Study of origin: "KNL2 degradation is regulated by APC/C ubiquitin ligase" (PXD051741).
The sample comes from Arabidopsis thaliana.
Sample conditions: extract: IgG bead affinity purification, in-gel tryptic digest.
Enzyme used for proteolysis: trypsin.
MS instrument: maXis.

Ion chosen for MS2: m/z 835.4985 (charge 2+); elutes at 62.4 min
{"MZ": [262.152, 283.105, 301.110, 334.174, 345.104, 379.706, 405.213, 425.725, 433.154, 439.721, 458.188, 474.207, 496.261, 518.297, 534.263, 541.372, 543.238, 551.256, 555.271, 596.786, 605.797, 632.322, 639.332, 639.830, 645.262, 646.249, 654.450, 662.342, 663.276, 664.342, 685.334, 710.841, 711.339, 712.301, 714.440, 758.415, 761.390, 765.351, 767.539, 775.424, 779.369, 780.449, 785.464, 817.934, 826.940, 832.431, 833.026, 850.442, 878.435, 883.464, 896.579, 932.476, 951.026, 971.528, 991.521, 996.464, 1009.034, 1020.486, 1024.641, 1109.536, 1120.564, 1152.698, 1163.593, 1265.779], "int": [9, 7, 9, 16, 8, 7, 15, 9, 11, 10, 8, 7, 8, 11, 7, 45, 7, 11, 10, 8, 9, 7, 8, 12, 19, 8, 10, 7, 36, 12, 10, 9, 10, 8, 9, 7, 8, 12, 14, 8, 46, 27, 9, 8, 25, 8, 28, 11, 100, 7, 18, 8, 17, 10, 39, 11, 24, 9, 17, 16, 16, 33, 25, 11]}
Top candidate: VYAAIQQELLPILAK
Posterior probability: 0.99
Formula: C79H132N18O21
Calculated mass: 1668.9814 Da
Error: +0.6 ppm
Cleavages seen: 8 of 14
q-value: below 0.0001
Order not fixed by the main ion series: V1-A3, P11-K15
Assignments:
| m/z | ion |
|---|---|
| 334.174 | b3 |
| 405.213 | b4 |
| 518.297 | b5 |
| 541.372 | y5 |
| 654.450 | y6 |
| 767.539 | y7 |
| 896.579 | y8 |
| 1024.641 | y9 |
| 1152.698 | y10 |
| 1265.779 | y11 |